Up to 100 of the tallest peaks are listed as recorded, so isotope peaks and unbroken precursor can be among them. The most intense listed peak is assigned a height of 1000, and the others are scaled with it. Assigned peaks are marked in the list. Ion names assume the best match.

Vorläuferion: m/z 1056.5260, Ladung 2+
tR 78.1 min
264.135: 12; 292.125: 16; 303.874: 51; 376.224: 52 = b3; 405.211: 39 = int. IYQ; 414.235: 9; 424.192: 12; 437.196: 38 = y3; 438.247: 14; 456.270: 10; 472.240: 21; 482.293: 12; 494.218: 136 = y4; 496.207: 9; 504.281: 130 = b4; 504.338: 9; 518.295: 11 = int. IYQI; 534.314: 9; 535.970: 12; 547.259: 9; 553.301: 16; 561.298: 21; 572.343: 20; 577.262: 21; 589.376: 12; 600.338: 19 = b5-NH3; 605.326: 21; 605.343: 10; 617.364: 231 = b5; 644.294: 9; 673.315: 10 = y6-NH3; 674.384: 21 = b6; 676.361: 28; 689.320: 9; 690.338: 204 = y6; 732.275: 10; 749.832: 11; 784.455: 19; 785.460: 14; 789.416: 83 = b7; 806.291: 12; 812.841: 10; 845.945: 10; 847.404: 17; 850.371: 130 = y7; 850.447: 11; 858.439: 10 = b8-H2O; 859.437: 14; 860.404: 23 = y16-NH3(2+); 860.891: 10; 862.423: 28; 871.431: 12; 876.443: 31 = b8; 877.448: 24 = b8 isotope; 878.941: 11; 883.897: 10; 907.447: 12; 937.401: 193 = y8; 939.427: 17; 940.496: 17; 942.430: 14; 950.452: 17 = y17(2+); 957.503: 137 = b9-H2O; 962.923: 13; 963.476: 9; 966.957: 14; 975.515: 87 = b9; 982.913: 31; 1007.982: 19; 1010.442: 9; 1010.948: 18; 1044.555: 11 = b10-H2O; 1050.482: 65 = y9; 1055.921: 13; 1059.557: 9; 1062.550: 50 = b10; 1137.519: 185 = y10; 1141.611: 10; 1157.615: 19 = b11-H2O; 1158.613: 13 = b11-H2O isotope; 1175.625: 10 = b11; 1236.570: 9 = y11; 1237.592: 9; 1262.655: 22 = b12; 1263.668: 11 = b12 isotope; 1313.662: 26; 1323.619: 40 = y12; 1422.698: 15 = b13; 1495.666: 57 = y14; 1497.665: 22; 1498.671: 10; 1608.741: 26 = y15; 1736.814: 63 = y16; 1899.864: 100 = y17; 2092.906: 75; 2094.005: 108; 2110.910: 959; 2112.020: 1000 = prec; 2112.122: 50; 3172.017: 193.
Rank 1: VIYQIGDSVSLSC(+57.02)PVGMMR
Estimated confidence: strong, 90%
Theoretical neutral mass: 2111.0214 Da | Matched intensity: 60% | Cleavages seen: 14 of 18 | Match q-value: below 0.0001

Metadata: The peptides result from digestion with trypsin. Spectrometer: timsTOF Pro.